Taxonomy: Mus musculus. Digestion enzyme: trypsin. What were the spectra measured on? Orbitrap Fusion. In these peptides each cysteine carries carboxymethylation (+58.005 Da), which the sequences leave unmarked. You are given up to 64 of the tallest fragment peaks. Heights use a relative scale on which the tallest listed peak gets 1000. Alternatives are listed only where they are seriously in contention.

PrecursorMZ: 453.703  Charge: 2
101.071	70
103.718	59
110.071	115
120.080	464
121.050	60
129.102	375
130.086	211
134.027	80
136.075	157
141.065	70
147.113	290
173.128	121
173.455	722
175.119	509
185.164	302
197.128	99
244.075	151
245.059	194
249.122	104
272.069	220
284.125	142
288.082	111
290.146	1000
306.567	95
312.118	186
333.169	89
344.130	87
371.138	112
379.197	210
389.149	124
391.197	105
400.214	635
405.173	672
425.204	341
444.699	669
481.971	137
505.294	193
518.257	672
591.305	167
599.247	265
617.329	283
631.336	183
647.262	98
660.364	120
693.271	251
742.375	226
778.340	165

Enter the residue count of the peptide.
7 amino acid residues.

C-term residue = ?
Arginine, R.

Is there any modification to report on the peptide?
Negative.

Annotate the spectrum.
y1 at 175.119, y2 at 290.146, y3 at 405.173, y4 at 518.257, y5 at 617.329, y6 at 778.340, b3 at 389.149, b2-H2O at 272.069, b3-H2O at 371.138, b5-H2O at 599.247, a1 at 101.071, precursor-H2O^2+ at 444.699

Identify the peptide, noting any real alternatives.
QCVIDDR
Probability correct: 99%

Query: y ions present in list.
y1, y2, y3, y4, y5 and y6.

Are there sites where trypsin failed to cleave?
No missed sites.

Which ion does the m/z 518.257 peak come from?
m/z 518.257, ion y4, the last 4 residues (IDDR), charge 1+.